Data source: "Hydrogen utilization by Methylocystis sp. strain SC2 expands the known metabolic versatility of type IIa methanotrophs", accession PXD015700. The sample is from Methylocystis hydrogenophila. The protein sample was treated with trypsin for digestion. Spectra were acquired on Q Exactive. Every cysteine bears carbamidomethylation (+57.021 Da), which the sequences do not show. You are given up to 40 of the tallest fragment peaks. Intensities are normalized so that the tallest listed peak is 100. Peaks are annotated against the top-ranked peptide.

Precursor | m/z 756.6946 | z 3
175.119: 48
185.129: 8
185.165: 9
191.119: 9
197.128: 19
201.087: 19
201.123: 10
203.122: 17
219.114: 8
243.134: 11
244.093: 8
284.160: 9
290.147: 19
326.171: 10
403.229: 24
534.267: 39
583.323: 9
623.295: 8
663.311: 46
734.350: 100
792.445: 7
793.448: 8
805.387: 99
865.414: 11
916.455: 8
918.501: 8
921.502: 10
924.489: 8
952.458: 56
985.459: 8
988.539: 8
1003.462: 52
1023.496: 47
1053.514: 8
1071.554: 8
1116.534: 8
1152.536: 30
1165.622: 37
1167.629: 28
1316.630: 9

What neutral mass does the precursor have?
The expression (m/z − 1.00728) × 3 evaluates to 2267.062 Da.

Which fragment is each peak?
175.119 (y1) | 191.119 (int AF-CO) | 201.087 (int EA) | 201.123 (b2) | 219.114 (int AF) | 243.134 (int LE) | 244.093 (int DQ) | 284.160 (b3-H2O) | 290.147 (y2) | 403.229 (y3) | 534.267 (y4) | 663.311 (y5) | 734.350 (y6) | 805.387 (y7) | 952.458 (y8) | 985.459 (b9-H2O) | 1003.462 (b9) | 1023.496 (y9) | 1116.534 (b10) | 1152.536 (y10) | 1316.630 (b12)

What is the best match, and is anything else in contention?
1. LSTLETDQDIEAFAAEMIDR (0.99)

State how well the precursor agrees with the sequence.
The m/z calculates to 756.6949, so the error is -0.3 ppm.

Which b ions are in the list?
b2, b9, b10 and b12.

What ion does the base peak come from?
The ion y6 gives the peak at m/z 734.350; it corresponds to the last 6 residues (AEMIDR), charge 1+.